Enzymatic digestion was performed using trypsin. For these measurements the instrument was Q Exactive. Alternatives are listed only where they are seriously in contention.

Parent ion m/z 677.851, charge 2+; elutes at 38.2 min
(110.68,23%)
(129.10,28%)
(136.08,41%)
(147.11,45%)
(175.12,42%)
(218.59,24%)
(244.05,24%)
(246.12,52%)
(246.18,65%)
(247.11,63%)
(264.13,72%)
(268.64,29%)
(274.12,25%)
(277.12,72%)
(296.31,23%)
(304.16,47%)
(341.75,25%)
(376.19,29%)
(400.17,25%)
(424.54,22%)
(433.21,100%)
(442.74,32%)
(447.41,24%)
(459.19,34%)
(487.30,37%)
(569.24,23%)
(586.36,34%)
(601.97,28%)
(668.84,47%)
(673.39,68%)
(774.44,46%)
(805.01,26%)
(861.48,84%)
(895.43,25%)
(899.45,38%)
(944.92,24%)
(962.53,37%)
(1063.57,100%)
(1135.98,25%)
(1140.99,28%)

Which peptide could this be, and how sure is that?
QYTTSTSVALQR, probability 99%

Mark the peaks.
y10+ 1063.57, y8+ 861.48, a2+ 264.13, y6+ 673.39, p-H2O++ 668.84, y7+ 774.44, y1+ 175.12, imm(Y) 136.08, y4+ 487.30, y9+ 962.53, y5+ 586.36, b2-H2O+ 274.12

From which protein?
Huntingtin (htt, A0A8P4K7P9), residues 1423 to 1434.

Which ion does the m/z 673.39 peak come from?
Peak at m/z 673.39, assigned y6+: the last 6 residues (SVALQR), charge 1+.

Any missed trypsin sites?
No.

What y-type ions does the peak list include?
y1, y4, y5, y6, y7, y8, y9 and y10.